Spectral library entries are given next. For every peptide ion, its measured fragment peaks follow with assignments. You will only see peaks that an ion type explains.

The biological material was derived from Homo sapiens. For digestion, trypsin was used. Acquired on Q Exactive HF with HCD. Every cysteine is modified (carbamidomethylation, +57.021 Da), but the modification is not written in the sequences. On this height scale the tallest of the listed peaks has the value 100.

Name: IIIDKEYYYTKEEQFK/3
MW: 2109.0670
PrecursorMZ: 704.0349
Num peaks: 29
147.113 17 y1
199.181 100 a2
227.176 41 b2
230.149 6 int. TK
244.129 10 int. DK
294.182 10 y2
486.259 12 int. IDKE
551.281 8 y4
628.638 10 y14+++
666.339 9 y15+++
666.671 13 y15+++ isotope
680.327 18 y5
699.833 6 y10++
764.354 9 y11++
808.422 15 y6
828.403 23 y12++
877.406 8 y13-NH3++
885.916 29 y13++
909.469 29 y7
933.445 8 y14-H2O++
942.457 48 y14++
942.958 66 y14++ isotope
999.003 10 y15++
999.505 14 y15++ isotope
1072.535 26 y8
1235.600 21 y9
1398.660 20 y10
1527.713 10 y11
1528.711 11 y11 isotope
Confidence in the match: 99%

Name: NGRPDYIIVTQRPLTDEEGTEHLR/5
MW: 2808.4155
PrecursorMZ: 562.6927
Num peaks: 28
201.124 10 int. VT
213.160 26 int. IV
288.202 10 y2
328.176 8 b3
356.694 8 y6++
425.262 11 y3
476.734 7 y8-H2O++
540.253 56 b5
554.309 19 y4
594.631 21 y15+++
627.654 23 y16+++
655.349 11 y5
665.348 7 y17+++
686.284 14 b6-NH3
703.315 100 b6
712.374 51 y6
788.408 17 a7
816.398 75 b7
840.920 16 y14++
841.418 40 y7
882.445 13 y15-H2O++
882.931 15 y15-NH3++
891.444 80 y15++
929.485 19 b8
940.976 26 y16++
941.474 33 y16++ isotope
1085.498 7 y9
1086.500 7 y9 isotope
Confidence in the match: 99%

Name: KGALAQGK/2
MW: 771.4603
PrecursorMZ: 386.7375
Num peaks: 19
84.045 3 imm Q-NH3
84.081 100 imm K-NH3
86.097 15 imm L/I
129.102 23 y1-H2O
130.087 6 y1-NH3
147.113 11 y1
186.124 34 b2
212.140 4 b5-H2O++
229.167 2 a3
239.151 3 b3-H2O
240.134 8 b3-NH3
257.160 4 b3
352.236 2 b4-H2O
370.246 2 b4
378.226 10 prec-NH3++
403.230 17 y4
516.315 54 y5
587.351 88 y6
627.340 3 y7-NH3
Confidence in the match: 85%
Other possibilities: GKALAQGK [5%]

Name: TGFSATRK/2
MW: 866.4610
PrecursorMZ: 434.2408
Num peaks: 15
74.061 12 a1
84.081 100 imm K-NH3
101.108 6 imm K
112.087 4 imm R-NH3
120.081 31 imm F
129.102 53 y1-H2O
130.087 8 y1-NH3
131.081 4 a2
147.113 16 y1
159.076 9 b2
355.204 6 y6++
383.714 5 y7++
475.301 5 y4
562.330 17 y5
709.400 3 y6
Confidence in the match: 99%

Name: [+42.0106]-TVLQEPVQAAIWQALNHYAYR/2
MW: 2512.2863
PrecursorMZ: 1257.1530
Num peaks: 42
175.119 25 y1
197.128 10 int. PV
225.124 49 b2-H2O
242.150 21 int. LQ
243.132 22 b2
258.109 26 int. QE
325.190 17 int. PVQ
328.225 9 a3
341.222 12 int. VLQ
356.220 51 b3
371.192 17 int. LQE
396.228 12 int. PVQA
409.218 10 y3
467.264 16 int. PVQAA
468.244 14 int. LQEP
484.275 11 b4
572.289 13 y4
613.321 29 b5
709.340 16 y5
823.381 19 y6
852.938 9 y14++
936.476 18 y7
942.481 9 y16-NH3++
950.999 20 y16++
951.498 31 y16++ isotope
990.494 9 y8-NH3
1007.506 29 y8
1008.530 25 b9
1015.529 11 y17++
1079.563 12 b10
1118.546 9 y9-NH3
1135.567 27 y9
1248.630 15 prec-NH3++
1321.652 63 y10
1434.730 28 y11
1505.777 34 y12
1576.802 34 y13
1704.868 24 y14
1883.953 9 y16-NH3
1900.994 100 y16
2030.037 22 y17
2158.099 10 y18
Confidence in the match: 99%